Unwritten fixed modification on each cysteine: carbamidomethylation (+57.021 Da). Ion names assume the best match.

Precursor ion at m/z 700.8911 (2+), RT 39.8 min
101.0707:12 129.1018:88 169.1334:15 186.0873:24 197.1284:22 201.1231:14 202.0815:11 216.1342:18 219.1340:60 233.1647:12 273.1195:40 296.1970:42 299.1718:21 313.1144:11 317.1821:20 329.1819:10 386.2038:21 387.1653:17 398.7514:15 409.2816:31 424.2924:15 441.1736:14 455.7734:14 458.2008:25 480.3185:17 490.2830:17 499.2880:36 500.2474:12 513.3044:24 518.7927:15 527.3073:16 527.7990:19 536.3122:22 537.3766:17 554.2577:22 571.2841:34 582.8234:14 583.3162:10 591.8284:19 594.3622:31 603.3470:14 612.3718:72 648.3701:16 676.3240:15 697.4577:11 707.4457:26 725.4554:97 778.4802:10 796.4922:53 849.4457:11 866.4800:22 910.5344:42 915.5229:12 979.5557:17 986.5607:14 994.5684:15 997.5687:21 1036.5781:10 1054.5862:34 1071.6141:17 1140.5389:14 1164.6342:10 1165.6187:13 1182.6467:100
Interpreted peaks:
219.1340 y2 +LS
676.3240 y7
317.1821 b3 +TSK
513.3044 b5 +PV
612.3718 b6 +V
725.4554 b7 +I
796.4922 b8 +A
398.7514 b8 2+
910.5344 b9 +N
455.7734 b9 2+
997.5687 b10 +S
499.2880 b10 2+
1054.5862 b11 +G
527.7990 b11 2+
1182.6467 b12 +Q
591.8284 b12 2+
648.3701 b13 2+ +L
201.1231 y2-H2O
329.1819 y3-H2O
386.2038 y4-H2O
299.1718 b3-H2O
594.3622 b6-H2O
707.4457 b7-H2O
778.4802 b8-H2O
979.5557 b10-H2O
490.2830 b10-H2O 2+
1036.5781 b11-H2O
518.7927 b11-H2O 2+
1164.6342 b12-H2O
1165.6187 b12-NH3
582.8234 b12-H2O 2+
583.3162 b12-NH3 2+
697.4577 a7
169.1334 int(PV-CO)
186.0873 int(AN)
197.1284 int(PV)
202.0815 int(NS)
216.1342 int(SK)
273.1195 int(ANS)
296.1970 int(PVV)
387.1653 int(NSGQ)
409.2816 int(PVVI)
424.2924 int(KPVV)
480.3185 int(PVVIA)
101.0707 imm(Q)
Proposed peptides:
- TSKPVVIANSGQLS: 0.99
Modified residues: none; Chemical formula: C60H105N17O21; Calculated mass: 1399.7671 Da; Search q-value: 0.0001; Protein's organism: Pisum sativum; Neutral mass: 1399.768 Da

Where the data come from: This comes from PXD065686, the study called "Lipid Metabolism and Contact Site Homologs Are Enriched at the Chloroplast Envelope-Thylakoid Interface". The sample was prepared from Lathyrus oleraceus. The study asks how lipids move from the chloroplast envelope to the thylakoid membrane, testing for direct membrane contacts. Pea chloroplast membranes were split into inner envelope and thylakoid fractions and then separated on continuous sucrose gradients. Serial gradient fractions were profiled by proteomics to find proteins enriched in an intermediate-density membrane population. Conditions of this sample: material: chloroplast membrane fraction; extract: sucrose gradient membrane fraction, in-gel tryptic digest. Cleavage enzyme: trypsin. Data were collected on Orbitrap Eclipse.